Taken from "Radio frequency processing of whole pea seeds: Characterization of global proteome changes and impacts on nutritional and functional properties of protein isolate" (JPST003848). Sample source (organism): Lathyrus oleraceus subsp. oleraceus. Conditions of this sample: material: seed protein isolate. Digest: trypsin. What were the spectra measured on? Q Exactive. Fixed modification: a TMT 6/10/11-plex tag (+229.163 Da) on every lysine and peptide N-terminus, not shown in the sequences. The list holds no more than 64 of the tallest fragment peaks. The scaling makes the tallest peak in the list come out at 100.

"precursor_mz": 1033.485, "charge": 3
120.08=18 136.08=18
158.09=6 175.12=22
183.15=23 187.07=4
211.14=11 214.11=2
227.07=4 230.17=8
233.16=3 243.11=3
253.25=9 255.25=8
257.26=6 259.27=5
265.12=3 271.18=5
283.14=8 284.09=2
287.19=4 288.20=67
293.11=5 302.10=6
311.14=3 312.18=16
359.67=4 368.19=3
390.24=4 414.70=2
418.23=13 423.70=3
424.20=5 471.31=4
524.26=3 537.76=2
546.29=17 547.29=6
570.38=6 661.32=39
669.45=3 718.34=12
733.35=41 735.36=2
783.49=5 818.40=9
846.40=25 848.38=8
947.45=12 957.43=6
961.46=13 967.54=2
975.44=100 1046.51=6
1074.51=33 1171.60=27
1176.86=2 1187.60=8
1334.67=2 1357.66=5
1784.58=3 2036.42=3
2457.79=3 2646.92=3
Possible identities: {"GMQDGQEVLFYEDGEPIIDGESGDLR": "very high, 99%"}
Modified residues: only the fixed ones; Explained intensity: 84%; Protein match: DnaJ protein ERDJ3B (KIW84_030927, A0A9D5AZZ0); Organism: Pisum sativum; Neutral mass: 3097.433 Da; Order not fixed by the main ion series: Y11-D13, G14-E15, P16-I17, G20-E21, S22-D24
Annotated peaks:
120.08=18[F immonium] 136.08=18[Y immonium]
158.09=6[y1-NH3] 175.12=22[y1]
183.15=23[PI-CO internal] 187.07=4[GE internal]
211.14=11[PI internal] 214.11=2[?]
227.07=4[?] 230.17=8[cleaved tag]
233.16=3[?] 243.11=3[?]
253.25=9[?] 255.25=8[?]
257.26=6[?] 259.27=5[?]
265.12=3[YE-CO internal] 271.18=5[y2-NH3]
283.14=8[FY-CO internal] 284.09=2[EDG-H2O internal]
287.19=4[b1] 288.20=67[y2]
293.11=5[YE internal] 302.10=6[EDG internal]
311.14=3[FY internal] 312.18=16[?]
359.67=4[?] 368.19=3[?]
390.24=4[a2] 414.70=2[?]
418.23=13[b2] 423.70=3[?]
424.20=5[?] 471.31=4[?]
524.26=3[?] 537.76=2[?]
546.29=17[b3] 547.29=6[y5]
570.38=6[?] 661.32=39[b4]
669.45=3[?] 718.34=12[b5]
733.35=41[y7] 735.36=2[?]
783.49=5[?] 818.40=9[a6]
846.40=25[b6] 848.38=8[y8]
947.45=12[a7] 957.43=6[b7-H2O]
961.46=13[y9] 967.54=2[?]
975.44=100[b7] 1046.51=6[a8]
1074.51=33[b8] 1171.60=27[y11]
1176.86=2[?] 1187.60=8[b9]
1334.67=2[b10] 1357.66=5[y13]
1784.58=3[?] 2036.42=3[?]
2457.79=3[?] 2646.92=3[?]